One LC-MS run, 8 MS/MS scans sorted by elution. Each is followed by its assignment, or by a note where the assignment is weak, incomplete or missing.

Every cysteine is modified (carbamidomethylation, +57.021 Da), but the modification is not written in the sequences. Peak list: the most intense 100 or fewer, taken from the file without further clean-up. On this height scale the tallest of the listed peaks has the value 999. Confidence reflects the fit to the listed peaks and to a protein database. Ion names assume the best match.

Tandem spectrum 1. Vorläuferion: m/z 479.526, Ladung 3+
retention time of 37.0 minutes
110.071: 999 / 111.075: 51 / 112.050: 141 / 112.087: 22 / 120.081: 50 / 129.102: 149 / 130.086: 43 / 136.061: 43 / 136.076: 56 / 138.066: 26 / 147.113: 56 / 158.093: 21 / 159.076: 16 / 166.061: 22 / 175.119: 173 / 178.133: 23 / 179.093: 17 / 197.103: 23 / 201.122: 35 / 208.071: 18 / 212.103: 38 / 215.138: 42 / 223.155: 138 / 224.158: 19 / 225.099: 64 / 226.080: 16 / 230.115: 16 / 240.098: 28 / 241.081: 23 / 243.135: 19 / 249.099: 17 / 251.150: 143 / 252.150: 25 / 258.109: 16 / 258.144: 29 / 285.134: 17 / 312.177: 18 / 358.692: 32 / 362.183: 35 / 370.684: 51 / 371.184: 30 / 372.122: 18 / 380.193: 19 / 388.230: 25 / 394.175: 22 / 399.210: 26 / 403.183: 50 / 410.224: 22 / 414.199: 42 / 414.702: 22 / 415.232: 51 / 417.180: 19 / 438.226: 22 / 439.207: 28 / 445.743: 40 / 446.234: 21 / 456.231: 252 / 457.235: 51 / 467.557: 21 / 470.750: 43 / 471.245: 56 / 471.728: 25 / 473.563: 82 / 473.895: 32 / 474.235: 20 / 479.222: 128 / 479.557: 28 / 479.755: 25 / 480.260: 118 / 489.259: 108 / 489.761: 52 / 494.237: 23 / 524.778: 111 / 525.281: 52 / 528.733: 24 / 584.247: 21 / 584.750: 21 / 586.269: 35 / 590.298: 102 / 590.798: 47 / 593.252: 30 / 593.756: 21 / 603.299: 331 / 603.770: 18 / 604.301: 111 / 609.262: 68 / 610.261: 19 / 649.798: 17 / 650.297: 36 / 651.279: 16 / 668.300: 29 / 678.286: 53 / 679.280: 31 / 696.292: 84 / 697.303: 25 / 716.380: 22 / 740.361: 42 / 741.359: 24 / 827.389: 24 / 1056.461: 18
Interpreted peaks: nothing assigned
Proposed peptide: no confident match
Precursor neutral mass: 1435.556 Da

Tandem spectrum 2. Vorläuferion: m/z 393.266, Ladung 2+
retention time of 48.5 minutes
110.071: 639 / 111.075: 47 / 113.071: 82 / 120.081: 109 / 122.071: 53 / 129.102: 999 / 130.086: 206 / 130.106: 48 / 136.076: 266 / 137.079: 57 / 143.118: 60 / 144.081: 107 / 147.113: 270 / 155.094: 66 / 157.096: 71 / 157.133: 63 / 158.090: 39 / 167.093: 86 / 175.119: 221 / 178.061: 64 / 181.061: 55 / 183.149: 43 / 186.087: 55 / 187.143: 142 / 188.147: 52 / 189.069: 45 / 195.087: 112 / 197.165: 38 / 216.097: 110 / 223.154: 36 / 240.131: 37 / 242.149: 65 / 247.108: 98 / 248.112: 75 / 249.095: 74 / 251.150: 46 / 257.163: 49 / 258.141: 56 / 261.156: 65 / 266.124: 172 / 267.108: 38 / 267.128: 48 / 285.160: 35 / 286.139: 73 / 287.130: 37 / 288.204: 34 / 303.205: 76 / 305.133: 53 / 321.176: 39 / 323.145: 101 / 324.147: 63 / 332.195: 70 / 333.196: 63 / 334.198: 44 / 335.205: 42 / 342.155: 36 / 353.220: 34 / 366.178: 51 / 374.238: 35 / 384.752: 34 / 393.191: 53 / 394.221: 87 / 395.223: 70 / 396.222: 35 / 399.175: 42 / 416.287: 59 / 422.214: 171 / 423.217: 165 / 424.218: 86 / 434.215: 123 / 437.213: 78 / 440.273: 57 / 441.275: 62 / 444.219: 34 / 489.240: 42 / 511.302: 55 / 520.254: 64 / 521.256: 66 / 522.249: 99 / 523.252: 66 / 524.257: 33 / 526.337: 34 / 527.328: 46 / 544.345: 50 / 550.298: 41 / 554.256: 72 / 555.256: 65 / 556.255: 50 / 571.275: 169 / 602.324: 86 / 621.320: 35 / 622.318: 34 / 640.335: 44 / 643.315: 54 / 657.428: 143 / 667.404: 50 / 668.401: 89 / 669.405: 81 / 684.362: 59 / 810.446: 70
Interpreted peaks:
147.11  y1
303.21  y3
416.29  y4
544.35  y5
657.43  y6
129.10  y1-18
130.09  y1-17
353.22  b3-17
384.75  p-17^2
130.11  y1-18+i
Proposed peptide: KLQIGVK
Reliability: 85%
Monoisotopic mass: 784.5171 Da
Bond coverage: 5 of 6
Organism: Mus musculus
Precursor neutral mass: 784.517 Da

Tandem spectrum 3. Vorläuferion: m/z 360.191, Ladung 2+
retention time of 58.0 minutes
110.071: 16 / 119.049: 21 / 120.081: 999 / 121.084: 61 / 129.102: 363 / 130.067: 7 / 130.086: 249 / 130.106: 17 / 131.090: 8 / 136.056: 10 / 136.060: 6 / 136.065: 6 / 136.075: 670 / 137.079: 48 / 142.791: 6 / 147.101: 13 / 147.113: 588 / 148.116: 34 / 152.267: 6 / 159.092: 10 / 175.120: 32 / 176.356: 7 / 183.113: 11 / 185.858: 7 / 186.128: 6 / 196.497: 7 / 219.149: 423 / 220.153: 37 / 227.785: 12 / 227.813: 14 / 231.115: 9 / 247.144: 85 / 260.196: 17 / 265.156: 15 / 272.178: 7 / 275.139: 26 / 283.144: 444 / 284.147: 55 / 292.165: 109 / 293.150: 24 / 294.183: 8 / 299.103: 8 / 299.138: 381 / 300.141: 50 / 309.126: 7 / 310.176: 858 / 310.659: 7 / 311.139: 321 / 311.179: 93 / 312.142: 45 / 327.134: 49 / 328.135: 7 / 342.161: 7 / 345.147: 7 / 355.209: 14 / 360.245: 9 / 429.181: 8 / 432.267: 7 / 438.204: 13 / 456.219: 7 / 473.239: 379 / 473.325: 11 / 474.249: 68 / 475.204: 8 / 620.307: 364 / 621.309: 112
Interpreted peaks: nothing assigned
Proposed peptide: unassigned
Precursor neutral mass: 718.367 Da

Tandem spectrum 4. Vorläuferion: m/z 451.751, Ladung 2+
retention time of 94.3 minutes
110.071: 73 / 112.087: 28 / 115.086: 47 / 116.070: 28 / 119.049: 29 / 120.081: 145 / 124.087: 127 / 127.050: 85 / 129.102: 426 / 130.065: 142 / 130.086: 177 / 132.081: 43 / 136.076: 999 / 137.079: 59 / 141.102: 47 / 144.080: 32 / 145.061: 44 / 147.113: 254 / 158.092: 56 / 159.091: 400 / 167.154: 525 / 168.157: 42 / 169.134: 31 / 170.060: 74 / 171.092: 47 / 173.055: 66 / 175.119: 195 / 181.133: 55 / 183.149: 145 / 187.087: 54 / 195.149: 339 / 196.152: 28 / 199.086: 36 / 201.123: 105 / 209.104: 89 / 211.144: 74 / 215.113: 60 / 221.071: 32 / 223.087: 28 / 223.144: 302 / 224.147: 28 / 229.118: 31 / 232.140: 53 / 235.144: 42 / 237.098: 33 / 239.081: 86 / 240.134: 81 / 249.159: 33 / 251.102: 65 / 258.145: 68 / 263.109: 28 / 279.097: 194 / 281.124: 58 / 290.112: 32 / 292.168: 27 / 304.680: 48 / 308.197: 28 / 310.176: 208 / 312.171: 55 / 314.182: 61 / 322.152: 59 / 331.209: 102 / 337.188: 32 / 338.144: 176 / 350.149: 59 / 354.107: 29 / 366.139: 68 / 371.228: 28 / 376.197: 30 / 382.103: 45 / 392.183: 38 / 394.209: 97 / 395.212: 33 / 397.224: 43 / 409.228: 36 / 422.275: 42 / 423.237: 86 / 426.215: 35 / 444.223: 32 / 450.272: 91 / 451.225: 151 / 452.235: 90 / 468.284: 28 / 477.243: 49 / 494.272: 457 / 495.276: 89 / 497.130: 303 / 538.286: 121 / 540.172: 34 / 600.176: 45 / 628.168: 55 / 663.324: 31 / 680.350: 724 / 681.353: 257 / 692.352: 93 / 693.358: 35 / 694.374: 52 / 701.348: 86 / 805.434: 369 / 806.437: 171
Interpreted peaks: nothing assigned
Proposed peptide: no confident match
Precursor neutral mass: 901.487 Da

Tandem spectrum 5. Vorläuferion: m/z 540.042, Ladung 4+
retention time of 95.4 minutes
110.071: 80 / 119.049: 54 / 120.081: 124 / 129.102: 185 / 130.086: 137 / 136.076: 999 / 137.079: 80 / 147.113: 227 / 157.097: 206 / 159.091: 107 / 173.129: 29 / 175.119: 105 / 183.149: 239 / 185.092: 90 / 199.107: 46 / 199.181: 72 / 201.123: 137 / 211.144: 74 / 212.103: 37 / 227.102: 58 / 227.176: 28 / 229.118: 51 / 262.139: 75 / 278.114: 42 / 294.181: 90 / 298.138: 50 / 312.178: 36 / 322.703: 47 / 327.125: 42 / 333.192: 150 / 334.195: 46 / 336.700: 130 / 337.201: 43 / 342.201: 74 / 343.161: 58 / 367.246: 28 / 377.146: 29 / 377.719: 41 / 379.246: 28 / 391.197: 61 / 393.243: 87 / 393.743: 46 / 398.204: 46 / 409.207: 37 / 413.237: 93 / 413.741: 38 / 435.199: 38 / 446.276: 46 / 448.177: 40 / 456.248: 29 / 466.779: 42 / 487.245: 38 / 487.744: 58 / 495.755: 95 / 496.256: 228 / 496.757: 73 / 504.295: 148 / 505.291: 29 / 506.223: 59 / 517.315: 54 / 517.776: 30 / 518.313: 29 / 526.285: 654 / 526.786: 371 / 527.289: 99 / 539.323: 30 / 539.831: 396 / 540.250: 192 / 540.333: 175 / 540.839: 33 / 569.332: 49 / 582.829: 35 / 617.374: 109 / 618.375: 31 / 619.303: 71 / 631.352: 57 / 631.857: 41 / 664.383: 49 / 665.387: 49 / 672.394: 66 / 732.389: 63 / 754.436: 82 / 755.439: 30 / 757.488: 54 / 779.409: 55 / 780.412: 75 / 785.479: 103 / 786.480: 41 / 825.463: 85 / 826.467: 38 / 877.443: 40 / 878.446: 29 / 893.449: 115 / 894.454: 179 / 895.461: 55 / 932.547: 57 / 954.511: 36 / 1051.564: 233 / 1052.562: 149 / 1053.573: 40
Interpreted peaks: nothing assigned
Proposed peptide: unknown
Precursor neutral mass: 2156.139 Da
A peptide near this m/z would explain some peaks: IIDINYYPIPEAHLSNKR/4 at m/z 539.79, with y1 175.12, b2 227.18, b3 342.20, b5 569.33, y5 617.37, b6 732.39, y6 754.44, y7 825.46, b7 895.46, y8 954.51, y9 1051.56

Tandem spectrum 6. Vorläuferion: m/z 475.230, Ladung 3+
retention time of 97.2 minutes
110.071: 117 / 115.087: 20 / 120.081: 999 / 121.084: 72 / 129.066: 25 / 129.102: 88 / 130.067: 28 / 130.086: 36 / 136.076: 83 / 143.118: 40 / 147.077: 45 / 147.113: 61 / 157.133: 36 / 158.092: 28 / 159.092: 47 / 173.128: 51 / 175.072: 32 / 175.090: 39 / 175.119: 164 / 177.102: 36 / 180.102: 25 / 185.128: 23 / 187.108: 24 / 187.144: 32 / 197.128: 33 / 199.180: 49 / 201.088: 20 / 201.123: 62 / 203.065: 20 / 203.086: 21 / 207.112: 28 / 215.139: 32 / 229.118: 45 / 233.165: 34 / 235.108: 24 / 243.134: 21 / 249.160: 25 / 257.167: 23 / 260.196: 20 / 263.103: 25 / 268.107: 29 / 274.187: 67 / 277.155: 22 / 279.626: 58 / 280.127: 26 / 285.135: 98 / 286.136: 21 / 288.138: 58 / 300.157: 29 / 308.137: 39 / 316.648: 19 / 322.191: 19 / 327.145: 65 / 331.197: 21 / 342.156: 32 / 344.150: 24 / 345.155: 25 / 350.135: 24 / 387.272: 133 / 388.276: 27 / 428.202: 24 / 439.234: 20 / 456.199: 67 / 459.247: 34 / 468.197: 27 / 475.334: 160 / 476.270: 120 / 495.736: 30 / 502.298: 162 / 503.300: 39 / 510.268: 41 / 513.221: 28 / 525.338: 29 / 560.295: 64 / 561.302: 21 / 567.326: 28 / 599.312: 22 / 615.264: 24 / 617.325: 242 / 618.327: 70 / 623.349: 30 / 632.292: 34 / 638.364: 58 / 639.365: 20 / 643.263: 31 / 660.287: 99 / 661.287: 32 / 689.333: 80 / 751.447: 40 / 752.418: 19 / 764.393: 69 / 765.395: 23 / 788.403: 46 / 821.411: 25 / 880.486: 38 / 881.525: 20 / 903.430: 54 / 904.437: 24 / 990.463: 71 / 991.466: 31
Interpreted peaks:
175.12  y1
274.19  y2
387.27  y3
502.30  y4
617.33  y5
764.39  y6
821.41  y7
285.14  b2
342.16  b3
456.20  b4
660.29  b6
158.09  y1-17
599.31  y5-18
300.16  y5-18^2
643.26  b6-17
428.20  a4
632.29  a6
201.12  int. DL-28
229.12  int. DL
235.11  int. FD-28
263.10  int. FD
110.07  imm H
120.08  imm F
121.08  imm F+i
286.14  b2+i
388.28  y3+i
503.30  y4+i
618.33  y5+i
661.29  b6+i
765.40  y6+i
Proposed peptide: FHGNFGFDDLVR
Reliability: 99%
Monoisotopic mass: 1422.6680 Da
Bond coverage: 10 of 11
Organism: Mus musculus
Precursor neutral mass: 1422.668 Da
Probably mixed in: MALDIEIATYRK/3 at m/z 475.26, with y1 147.11, b2 203.09, y4 567.33, y5 638.36, y6 751.45, y7 880.49

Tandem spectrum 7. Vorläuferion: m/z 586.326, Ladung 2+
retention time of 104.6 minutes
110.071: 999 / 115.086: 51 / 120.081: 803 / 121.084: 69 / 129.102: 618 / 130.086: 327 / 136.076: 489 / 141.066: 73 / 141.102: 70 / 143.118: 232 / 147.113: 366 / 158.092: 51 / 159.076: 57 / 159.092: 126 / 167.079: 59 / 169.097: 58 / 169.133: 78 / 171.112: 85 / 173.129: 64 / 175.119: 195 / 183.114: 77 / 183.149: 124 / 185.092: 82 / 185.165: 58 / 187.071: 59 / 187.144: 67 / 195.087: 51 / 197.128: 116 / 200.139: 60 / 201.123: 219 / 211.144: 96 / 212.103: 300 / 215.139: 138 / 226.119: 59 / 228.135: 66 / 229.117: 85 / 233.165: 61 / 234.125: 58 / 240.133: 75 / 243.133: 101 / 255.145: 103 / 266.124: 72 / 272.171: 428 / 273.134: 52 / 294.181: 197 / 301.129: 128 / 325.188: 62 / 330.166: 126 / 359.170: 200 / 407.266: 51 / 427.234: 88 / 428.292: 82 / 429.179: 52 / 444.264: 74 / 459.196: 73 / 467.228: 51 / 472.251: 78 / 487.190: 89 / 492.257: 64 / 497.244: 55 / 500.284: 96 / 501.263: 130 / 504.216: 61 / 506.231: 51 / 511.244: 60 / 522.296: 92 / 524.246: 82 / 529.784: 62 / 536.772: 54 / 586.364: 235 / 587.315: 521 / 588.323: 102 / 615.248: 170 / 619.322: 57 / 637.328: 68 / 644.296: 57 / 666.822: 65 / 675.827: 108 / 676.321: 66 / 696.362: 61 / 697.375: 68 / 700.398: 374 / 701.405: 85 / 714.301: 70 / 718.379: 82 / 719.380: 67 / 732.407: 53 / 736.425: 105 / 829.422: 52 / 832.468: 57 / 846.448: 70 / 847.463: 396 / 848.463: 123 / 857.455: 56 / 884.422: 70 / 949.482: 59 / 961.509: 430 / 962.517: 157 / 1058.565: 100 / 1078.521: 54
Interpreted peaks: nothing assigned
Proposed peptide: no confident match
Precursor neutral mass: 1170.637 Da
A peptide near this m/z would explain some peaks: ADYHQVLGHTLDIFK/3 at m/z 586.31, with y1 147.11, b2 187.07, y2 294.18, y3 407.27, b4 487.19, y4 522.30, b5 615.25, y6 736.43, b8 884.42

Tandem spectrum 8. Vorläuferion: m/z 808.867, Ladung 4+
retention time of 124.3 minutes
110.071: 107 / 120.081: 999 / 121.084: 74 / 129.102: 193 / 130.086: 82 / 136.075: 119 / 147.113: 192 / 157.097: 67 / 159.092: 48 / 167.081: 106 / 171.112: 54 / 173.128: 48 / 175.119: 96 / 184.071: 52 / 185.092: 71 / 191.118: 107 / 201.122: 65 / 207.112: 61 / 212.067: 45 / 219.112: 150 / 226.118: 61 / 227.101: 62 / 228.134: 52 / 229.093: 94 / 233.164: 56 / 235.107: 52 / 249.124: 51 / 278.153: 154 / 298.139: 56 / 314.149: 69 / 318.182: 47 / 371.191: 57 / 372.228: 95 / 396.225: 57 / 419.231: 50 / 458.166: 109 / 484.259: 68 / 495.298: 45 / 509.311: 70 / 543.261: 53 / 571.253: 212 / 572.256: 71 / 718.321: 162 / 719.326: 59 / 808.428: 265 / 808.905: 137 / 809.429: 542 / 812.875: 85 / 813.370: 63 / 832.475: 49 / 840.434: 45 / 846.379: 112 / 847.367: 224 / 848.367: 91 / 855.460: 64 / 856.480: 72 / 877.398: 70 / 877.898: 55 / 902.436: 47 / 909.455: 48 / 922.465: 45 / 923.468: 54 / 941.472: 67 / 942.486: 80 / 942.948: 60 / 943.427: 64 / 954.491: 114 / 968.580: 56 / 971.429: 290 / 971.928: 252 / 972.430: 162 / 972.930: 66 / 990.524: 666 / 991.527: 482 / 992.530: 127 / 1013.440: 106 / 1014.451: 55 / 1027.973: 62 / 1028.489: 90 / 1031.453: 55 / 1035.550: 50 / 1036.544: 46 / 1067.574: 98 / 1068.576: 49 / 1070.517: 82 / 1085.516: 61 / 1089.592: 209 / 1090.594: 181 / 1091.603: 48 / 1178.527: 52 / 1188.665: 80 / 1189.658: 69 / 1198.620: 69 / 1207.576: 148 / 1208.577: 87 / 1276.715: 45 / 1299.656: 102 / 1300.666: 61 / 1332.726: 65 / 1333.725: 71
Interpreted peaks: nothing assigned
Proposed peptide: none found
Precursor neutral mass: 3231.439 Da

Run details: The sample was obtained from Mus musculus. The digesting enzyme was trypsin. The mass spectrometer used was Orbitrap Exploris 480, with HCD as the fragmentation method.